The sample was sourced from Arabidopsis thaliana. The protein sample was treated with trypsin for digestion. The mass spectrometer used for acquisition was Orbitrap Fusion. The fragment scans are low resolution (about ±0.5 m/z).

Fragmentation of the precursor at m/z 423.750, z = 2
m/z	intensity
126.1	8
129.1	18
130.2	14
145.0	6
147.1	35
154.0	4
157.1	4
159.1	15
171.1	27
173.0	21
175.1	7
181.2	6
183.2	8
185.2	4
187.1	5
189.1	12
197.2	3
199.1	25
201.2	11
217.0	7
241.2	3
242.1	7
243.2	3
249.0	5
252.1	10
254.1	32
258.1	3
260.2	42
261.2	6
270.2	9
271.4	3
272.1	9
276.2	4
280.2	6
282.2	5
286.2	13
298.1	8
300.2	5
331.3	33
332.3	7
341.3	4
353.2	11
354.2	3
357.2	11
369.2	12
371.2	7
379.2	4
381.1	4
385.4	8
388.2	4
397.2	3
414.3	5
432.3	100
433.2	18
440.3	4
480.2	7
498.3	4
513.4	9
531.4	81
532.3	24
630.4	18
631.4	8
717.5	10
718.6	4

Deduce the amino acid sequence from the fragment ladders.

For precursor m/z 423.750 and charge 2+: neutral mass 845.485 Da.

We read the y series from the C-terminus, starting from water plus a proton (19.018):
y1 147.1: +128.1 = K/Q
y2 260.2: +113.1 = L/I
y3 331.3: +71.1 = A
y4 432.3: +101.0 = T
y5 531.4: +99.1 = V
y6 630.4: +99.0 = V
y7 717.5: +87.1 = S
Going from the last y ion to the whole peptide (MH+): 129.0 = E

The matching sequence is ESVVTALK, which has a calculated mass of 845.486 Da. The mass differences alone cannot distinguish L from I or K from Q.

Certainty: confident, 99%
Labelled peaks: 432.3 [y4+], 531.4 [y5+], 260.2 [y2+], 147.1 [y1+], 331.3 [y3+], 199.1 [b2-H2O+], 532.3 [y5+ isotope], 630.4 [y6+], 433.2 [y4+ isotope], 129.1 [y1-H2O+], 189.1 [a2+], 717.5 [y7+], 513.4 [y5-H2O+], 298.1 [b3-H2O+], 631.4 [y6+ isotope], 217.0 [b2+], 414.3 [y4-H2O+], 718.6 [y7+ isotope], 498.3 [b5-H2O+], 397.2 [b4-H2O+]